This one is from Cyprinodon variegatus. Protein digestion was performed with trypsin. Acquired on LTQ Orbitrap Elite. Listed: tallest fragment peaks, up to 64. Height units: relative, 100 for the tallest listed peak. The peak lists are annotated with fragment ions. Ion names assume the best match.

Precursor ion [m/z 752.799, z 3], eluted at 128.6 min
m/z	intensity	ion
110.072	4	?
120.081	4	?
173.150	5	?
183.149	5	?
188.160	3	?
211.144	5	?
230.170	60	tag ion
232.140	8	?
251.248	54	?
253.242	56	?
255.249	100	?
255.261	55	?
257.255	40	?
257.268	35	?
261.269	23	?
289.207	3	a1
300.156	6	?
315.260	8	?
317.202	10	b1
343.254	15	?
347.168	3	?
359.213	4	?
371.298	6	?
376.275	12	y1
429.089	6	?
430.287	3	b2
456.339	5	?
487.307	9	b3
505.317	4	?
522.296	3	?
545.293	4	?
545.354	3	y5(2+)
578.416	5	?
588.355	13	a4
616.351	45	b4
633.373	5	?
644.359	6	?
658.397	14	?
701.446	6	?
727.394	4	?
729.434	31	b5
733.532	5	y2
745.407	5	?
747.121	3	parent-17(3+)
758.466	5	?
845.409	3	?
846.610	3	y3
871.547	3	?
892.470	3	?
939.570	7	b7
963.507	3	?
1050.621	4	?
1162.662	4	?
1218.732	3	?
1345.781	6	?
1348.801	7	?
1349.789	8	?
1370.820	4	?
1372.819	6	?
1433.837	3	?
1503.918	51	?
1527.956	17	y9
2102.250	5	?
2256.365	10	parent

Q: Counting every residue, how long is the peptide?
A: The peptide is 14 residues long.

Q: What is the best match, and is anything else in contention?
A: (+229.16)-SLGEIPIVENEIK(+229.16)K(+229.16)
Assignment confidence: firm, 99%

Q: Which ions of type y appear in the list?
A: y1, y2, y3, y5 and y9.

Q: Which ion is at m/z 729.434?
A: m/z 729.434, ion b5, the first 5 residues (SLGEI), charge 1+.

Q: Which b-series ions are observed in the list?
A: b1, b2, b3, b4, b5 and b7.